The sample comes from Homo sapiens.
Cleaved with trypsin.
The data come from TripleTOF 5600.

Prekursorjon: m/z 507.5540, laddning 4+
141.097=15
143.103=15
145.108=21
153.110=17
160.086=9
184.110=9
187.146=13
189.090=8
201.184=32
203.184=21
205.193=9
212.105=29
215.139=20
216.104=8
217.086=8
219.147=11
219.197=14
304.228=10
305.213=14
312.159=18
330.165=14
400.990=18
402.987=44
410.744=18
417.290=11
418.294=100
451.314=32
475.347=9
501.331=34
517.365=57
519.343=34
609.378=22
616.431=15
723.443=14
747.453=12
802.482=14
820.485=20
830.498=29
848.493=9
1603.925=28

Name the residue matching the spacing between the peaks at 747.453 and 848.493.
The observed gap, 101.040, agrees with the residue mass of threonine (T), 101.048.

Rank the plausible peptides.
[+304.2054]-LTLDTIFVPNTGK[+304.2054]
How sure: 0.99

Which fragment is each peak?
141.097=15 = none
143.103=15 = none
145.108=21 = none
153.110=17 = none
160.086=9 = none
184.110=9 = none
187.146=13 = none
189.090=8 = none
201.184=32 = none
203.184=21 = none
205.193=9 = none
212.105=29 = none
215.139=20 = int(TL)
216.104=8 = none
217.086=8 = none
219.147=11 = none
219.197=14 = none
304.228=10 = none
305.213=14 = whole tag
312.159=18 = none
330.165=14 = int(TLD)
400.990=18 = none
402.987=44 = none
410.744=18 = y5(2+)
417.290=11 = none
418.294=100 = b1
451.314=32 = y1
475.347=9 = none
501.331=34 = b2-18
517.365=57 = none
519.343=34 = b2
609.378=22 = y3
616.431=15 = none
723.443=14 = y4
747.453=12 = b4
802.482=14 = y5-18
820.485=20 = y5
830.498=29 = b5-18
848.493=9 = b5
1603.925=28 = none

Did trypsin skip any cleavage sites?
The peptide contains none.

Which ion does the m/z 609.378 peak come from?
m/z 609.378 is y3: the last 3 residues (TGK), charge 1+.

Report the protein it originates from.
Non-selective voltage-gated ion channel VDAC3 (VDAC3, Q9Y277), residues 97 to 109.